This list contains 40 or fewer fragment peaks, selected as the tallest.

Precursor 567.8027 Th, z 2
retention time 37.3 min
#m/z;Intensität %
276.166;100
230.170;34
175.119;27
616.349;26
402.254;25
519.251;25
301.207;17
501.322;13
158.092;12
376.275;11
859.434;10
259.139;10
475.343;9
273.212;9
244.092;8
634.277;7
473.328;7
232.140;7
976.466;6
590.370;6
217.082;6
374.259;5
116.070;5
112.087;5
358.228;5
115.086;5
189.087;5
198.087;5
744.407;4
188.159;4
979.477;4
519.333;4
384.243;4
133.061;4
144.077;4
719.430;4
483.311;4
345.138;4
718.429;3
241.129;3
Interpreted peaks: imm R-NH3 (112.087), y1-NH3 (158.092), y1 (175.119), internal DT-CO (189.087), internal DT (217.082), cleaved tag (230.170), internal N(deam)Q (244.092), y2-NH3 (259.139), a1 (273.212), y2 (276.166), b1 (301.207), internal QDT (345.138), a2 (374.259), b2-H2O (384.243), b2 (402.254), a3 (473.328), b3-H2O (483.311), b3 (501.322), y4 (519.251), b4 (616.349), y5 (634.277), b5 (744.407), b6 (859.434)
First choice: (tmt)-ATVN(deam)QDTR [99%]
PTMs: a TMT 6/10/11-plex tag on the N-terminus and deamidation on N4
Backbone bonds with an ion: 7 of 7
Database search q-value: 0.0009
Protein match: Aspartate--tRNA ligase, cytoplasmic (DARS1, P14868)
Species: Homo sapiens

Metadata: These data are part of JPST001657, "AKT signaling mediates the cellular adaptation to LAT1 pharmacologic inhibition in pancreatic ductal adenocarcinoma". The sample material stems from Homo sapiens. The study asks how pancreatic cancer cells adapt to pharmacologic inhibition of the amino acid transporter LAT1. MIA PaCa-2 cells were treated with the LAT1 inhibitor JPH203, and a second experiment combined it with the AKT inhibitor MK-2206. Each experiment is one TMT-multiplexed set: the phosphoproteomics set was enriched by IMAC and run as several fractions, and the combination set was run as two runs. Recorded for this sample: strain: MIA PaCa-2; material: cells. Digested with trypsin. Recorded on Q Exactive.